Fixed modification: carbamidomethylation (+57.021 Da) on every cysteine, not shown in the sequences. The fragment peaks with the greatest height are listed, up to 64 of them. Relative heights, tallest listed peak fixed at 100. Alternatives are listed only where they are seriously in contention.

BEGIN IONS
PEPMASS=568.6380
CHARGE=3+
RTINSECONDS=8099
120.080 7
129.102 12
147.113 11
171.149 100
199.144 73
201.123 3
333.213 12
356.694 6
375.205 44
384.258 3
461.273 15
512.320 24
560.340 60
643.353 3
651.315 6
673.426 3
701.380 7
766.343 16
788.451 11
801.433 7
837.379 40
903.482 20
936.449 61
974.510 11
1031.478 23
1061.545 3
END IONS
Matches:
#1 KALAQMSADDIVQSVK (confidence 99%)
Modifications: none | Formula: C72H126N20O25S | Intensity explained: 39% | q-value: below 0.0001 | From protein: NADH-quinone oxidoreductase subunit F (nuoF, Q88FH3) | Protein positions: 48-63 | Organism: Pseudomonas putida
Matched peaks:
ion	m/z
y1-H2O	129.102
y1	147.113
y3	333.213
b7-H2O++	356.694
b4	384.258
y4	461.273
b5	512.320
y5	560.340
b6	643.353
y6	673.426
y7	788.451
b8	801.433
y8	903.482
y9	974.510
b10	1031.478
y10	1061.545

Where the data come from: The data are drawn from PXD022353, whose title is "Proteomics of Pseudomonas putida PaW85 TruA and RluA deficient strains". The biological source of the sample is Pseudomonas putida KT2440. Conditions of this sample: strain: PaW85 (KT2440 isogenic); material: whole cells; genotype: wild type; medium: M9 glucose + casamino acids; time: mid-log phase. Proteins were subjected to digestion with trypsin. Data acquired on LTQ Orbitrap XL.